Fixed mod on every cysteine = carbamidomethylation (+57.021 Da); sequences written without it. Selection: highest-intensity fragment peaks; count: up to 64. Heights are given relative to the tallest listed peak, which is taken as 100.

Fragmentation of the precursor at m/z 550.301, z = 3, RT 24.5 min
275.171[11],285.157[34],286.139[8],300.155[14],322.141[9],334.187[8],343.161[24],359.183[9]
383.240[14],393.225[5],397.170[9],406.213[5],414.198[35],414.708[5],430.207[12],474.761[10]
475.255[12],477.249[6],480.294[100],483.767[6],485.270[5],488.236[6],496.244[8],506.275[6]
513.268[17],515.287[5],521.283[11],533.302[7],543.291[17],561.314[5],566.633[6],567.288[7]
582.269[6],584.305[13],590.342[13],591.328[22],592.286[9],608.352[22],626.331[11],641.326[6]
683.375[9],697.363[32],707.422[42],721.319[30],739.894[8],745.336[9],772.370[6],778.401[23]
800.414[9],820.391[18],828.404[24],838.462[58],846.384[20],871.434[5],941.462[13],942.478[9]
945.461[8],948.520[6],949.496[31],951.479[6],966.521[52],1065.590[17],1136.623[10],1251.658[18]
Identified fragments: 383.24 is y3 +HVK, 480.29 is y4 +P, 608.35 is y5 +Q, 707.42 is y6 +V, 838.46 is y7 +M, 966.52 is y8 +Q, 483.77 is y8++, 1065.59 is y9 +V, 533.30 is y9++, 1136.62 is y10 +A, 1251.66 is y11 +D, 626.33 is y11++, 739.89 is y13++ +NL, 285.16 is b3 +AVN, 513.27 is b5 +LD, 584.31 is b6 +A, 683.38 is b7 +V, 942.48 is b9 +QM, 591.33 is y5-NH3, 949.50 is y8-NH3, 475.26 is y8-NH3++, 496.24 is b5-NH3, 485.27 is a5, 286.14 is internal DAV, 300.16 is internal LDA, 334.19 is internal PHV, 343.16 is internal NLD, 414.20 is internal NLDA
Peptide matches:
1. AVNLDAVQMVQPHVK (99%)
PTMs: none
Bonds covered: 11 of 14
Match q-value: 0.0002
Observed mass: 1647.881 Da
Peptide ends: one end was not made by the enzyme
Stretches of unproven order: A1-V2, H13-K15

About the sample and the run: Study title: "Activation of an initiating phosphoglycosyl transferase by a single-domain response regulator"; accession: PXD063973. Origin (species): Myxococcus xanthus DK 1622. The sample: strain: DK1622 background; material: cells. Digestion of the proteins employed trypsin. Acquired on Orbitrap Exploris 480 with HCD.